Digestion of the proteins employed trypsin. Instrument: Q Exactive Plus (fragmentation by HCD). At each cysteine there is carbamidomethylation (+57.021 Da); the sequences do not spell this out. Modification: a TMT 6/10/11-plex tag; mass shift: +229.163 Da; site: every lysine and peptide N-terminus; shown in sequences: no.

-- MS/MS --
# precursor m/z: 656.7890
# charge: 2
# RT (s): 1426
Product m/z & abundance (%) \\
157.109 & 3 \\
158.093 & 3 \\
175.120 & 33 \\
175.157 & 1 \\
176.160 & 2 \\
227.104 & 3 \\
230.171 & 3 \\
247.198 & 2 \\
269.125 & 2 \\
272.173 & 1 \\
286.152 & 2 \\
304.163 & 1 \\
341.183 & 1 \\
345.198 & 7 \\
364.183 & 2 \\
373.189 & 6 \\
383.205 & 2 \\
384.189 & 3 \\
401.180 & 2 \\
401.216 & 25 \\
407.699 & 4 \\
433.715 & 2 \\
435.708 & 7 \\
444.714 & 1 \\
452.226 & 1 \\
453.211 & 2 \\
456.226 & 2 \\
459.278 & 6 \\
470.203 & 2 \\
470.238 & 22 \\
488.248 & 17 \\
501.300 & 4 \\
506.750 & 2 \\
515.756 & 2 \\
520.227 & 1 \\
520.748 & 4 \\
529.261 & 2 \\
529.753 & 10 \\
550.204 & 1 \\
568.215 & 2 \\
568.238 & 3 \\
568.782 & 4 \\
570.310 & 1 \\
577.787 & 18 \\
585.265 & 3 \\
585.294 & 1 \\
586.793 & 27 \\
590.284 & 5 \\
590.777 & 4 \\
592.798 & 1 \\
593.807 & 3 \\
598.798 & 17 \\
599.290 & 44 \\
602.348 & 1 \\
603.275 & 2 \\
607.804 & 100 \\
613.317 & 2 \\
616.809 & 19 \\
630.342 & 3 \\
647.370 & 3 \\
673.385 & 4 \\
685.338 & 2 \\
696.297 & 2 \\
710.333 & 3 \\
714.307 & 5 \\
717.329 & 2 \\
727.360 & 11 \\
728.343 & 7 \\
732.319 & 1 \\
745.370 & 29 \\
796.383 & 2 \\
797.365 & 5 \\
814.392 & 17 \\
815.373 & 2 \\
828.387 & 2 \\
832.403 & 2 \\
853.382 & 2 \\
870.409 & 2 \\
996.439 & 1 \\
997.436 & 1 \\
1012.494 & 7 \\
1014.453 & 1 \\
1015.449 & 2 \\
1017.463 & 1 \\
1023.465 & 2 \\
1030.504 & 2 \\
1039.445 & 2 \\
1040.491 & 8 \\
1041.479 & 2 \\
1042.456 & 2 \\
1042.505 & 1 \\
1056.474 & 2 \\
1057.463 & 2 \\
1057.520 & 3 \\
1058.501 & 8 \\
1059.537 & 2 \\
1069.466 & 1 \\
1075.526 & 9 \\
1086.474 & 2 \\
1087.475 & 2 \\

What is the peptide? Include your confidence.
DREDS(ph)PER
Confidence: 0.99

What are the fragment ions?
175.120: y1 +R, 304.163: y2 +E, 401.216: y3 +P, 568.215: y4 +S(ph), 345.198: b1 +D, 501.300: b2 +R, 630.342: b3 +E, 745.370: b4 +D, 373.189: b4 2+, 157.109: y1-H2O, 158.093: y1-NH3, 286.152: y2-H2O, 383.205: y3-H2O, 384.189: y3-NH3, 470.238: y4-H3PO4, 550.204: y4-H2O, 585.265: y5-H3PO4, 714.307: y6-H3PO4, 870.409: y7-H3PO4, 435.708: y7-H3PO4 2+, 613.317: b3-NH3, 727.360: b4-H2O, 728.343: b4-NH3, 364.183: b4-H2O 2+, 814.392: b5-H3PO4, 407.699: b5-H3PO4 2+, 456.226: b6-H3PO4 2+, 1040.491: b7-H3PO4, 520.748: b7-H3PO4 2+, 602.348: a3, 607.804: precursor-H3PO4 2+, 227.104: internal PE, 401.180: internal RED, 230.171: tag ion

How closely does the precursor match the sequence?
The calculated m/z is 656.7902, so the error is -1.9 ppm.